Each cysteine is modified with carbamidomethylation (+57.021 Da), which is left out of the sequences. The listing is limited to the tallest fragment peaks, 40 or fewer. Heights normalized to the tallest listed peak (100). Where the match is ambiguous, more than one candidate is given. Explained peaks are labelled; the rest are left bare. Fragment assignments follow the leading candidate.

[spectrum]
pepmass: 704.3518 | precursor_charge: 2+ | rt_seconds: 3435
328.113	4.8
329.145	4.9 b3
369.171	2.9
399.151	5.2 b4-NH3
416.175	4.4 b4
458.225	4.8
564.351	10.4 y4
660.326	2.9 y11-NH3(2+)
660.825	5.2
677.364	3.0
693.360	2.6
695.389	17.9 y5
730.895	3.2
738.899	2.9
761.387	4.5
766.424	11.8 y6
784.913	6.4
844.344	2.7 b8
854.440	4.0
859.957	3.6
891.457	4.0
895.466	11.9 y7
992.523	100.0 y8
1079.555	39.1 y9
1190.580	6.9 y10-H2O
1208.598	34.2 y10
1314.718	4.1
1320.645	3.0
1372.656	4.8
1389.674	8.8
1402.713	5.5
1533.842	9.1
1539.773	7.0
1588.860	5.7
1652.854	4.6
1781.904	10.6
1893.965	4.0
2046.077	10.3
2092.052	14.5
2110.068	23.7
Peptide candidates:
1. AQESPEAMIYLR: 0.99
Precursor error: +1.9 ppm; Bonds covered: 7 of 11; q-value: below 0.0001

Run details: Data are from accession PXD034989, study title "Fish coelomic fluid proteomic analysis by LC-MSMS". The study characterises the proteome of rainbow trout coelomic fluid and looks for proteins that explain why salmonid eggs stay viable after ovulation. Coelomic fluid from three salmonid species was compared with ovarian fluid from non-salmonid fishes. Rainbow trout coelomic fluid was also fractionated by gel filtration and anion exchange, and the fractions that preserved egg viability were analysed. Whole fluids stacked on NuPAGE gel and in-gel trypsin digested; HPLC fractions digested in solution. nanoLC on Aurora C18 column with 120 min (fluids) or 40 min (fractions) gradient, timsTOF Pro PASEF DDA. For digestion, trypsin was used. Instrument = timsTOF Pro.